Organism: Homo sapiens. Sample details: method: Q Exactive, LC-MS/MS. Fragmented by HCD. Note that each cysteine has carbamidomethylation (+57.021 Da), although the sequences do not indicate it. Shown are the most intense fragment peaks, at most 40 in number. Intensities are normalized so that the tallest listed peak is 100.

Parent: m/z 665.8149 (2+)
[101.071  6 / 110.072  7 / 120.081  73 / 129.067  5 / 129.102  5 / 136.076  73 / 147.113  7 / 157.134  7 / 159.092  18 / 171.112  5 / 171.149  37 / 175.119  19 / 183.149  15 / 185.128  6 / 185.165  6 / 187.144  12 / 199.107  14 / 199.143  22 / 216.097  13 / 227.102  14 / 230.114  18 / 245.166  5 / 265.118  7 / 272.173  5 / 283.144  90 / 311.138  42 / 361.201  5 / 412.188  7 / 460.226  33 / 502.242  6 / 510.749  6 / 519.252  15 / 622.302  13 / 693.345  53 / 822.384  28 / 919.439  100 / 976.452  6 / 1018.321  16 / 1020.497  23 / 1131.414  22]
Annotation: 175.119 is y1 +R, 361.201 is y2 +W, 622.302 is y4 +FN, 693.345 is y5 +A, 822.384 is y6 +E, 919.439 is y7 +P, 460.226 is y7^2, 1020.497 is y8 +T, 510.749 is y8^2, 311.138 is b2 +FY, 412.188 is b3 +T, 502.242 is y8-NH3^2, 283.144 is a2, 171.112 is internal-TP-CO, 199.107 is internal-TP, 227.102 is internal-PE, 265.118 is internal-YT, 120.081 is Imm-F, 136.076 is Imm-Y, 159.092 is Imm-W
Matches:
- FYTPEAFNWR - 0.99
Formula: C65H83N15O16 | Explained intensity: 73% | Bond coverage: 7 of 9 | Protein match: Dipeptidyl peptidase 3 (DPP3, Q9NY33)